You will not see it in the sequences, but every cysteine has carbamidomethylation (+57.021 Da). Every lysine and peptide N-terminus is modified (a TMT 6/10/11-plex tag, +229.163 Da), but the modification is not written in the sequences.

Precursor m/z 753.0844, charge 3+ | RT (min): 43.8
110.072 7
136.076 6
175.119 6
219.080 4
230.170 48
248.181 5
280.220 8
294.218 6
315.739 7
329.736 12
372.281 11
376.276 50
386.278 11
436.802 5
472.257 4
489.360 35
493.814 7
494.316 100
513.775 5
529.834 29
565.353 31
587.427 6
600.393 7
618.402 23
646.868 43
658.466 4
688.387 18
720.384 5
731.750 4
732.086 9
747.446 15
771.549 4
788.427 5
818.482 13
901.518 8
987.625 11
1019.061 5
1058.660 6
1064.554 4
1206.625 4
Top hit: KAITDAAM[Dioxidation]M[Oxidation]AEELK
Assignment confidence: 0.90
Alternatives: nothing close
Calculated monoisotopic mass: 2256.2314 Da; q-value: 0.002; Residues whose order the peaks leave open: none
Peak labels:
ion	m/z
y1	376.276
y2	489.360
y3	618.402
y4	747.446
y5	818.482
b1	587.427
b1++	294.218
b2	658.466
b2++	329.736
b3	771.549
b3++	386.278
b4++	436.802
b5	987.625
b5++	494.316
b6	1058.660
b6++	529.834
b7++	565.353
b8++	646.868
b9++	720.384
y3-H2O	600.393
y6-CH4SO	901.518
y7-CH4SO	1064.554
y9-CH4SO	1206.625
prec-CH4SO+++	731.750
M[Oxidation]A internal	219.080
whole tag	230.170
prec-CH4SO+++ iso1	732.086

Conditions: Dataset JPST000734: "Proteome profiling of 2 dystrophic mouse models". Species: Mus musculus. Conditions of this sample: strain: C57BL/6 background; material: tibialis anterior muscle; health: mixed: healthy and Duchenne muscular dystrophy models; multiplexed genotypes: wild type, mdx, mdx52 (3 mice each); fraction: IEF fraction 68. Peptides were produced with trypsin as the protease. Mass spectrometer Q Exactive, fragmentation HCD.